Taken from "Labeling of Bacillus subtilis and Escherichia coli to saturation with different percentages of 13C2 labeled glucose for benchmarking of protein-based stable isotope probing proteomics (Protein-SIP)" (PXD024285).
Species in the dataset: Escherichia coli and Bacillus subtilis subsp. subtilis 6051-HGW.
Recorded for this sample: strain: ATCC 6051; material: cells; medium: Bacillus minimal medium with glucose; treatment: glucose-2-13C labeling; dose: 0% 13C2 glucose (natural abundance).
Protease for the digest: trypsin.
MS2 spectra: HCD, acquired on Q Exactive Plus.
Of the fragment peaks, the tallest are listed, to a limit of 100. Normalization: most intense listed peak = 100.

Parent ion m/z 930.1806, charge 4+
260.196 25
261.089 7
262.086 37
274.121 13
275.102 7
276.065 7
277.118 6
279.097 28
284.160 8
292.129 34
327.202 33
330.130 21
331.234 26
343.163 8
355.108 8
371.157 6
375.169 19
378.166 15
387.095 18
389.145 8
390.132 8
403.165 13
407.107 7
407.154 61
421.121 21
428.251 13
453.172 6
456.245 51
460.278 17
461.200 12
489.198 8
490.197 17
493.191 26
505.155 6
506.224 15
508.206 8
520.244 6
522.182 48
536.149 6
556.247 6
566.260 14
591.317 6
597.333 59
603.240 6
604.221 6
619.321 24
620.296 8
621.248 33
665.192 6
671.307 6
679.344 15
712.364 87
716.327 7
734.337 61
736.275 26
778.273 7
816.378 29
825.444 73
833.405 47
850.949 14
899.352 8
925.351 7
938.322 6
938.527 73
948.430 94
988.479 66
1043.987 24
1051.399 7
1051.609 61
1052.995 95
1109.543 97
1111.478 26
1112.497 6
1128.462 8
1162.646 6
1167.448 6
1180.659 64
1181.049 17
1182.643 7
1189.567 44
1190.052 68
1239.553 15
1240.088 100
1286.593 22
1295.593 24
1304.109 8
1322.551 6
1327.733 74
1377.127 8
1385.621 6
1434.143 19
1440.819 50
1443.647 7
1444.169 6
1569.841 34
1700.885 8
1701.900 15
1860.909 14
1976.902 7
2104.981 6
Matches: {"IVNEYDVDYQTC[+57.0215]LEDC[+57.0215]MELFELLIDHEAIK": 0.99}
Calculated monoisotopic mass: 3716.6936 Da
Precursor mass error: -0.1 ppm
Share of listed intensity explained: 82%
Taxon: Bacillus subtilis
Neutral mass: 3716.693 Da
Labelled peaks:
260.196 y2
261.089 int(ME)
262.086 int(TC[+57.0215])
274.121 int(C[+57.0215]L)
276.065 int(DC[+57.0215])
277.118 int(FE)
279.097 int(YD)
292.129 int(YQ)
327.202 b3
330.130 int(DVD)
331.234 y3
343.163 int(VNE)
375.169 int(TC[+57.0215]L)
378.166 int(YDV)
389.145 int(NEY-H2O)
403.165 int(C[+57.0215]LE)
407.107 int(DC[+57.0215]M)
407.154 int(NEY)
421.121 int(C[+57.0215]ME)
428.251 a4
453.172 int(DHEA)
456.245 b4
460.278 y4
493.191 int(YDVD)
506.224 int(VNEY)
508.206 int(DYQT)
522.182 int(NEYD)
536.149 int(EDC[+57.0215]M)
597.333 y5
712.364 y6
716.327 b6-H2O
734.337 b6
816.378 b7-NH3
825.444 y7
833.405 b7
850.949 y14²⁺
938.527 y8
948.430 b8
988.479 y16²⁺
1043.987 y17-H2O²⁺
1051.609 y9
1052.995 y17²⁺
1109.543 y18²⁺
1111.478 b9
1162.646 y10-H2O
1180.659 y10
1181.049 y19-NH3²⁺
1189.567 y19²⁺
1239.553 b10
1240.088 y20²⁺
1295.593 y21-NH3²⁺
1304.109 y21²⁺
1327.733 y11
1377.127 y22-NH3²⁺
1385.621 y22²⁺
1434.143 y23-H2O²⁺
1440.819 y12
1569.841 y13
1700.885 y14
1701.900 y14+i
1860.909 y15
2104.981 y17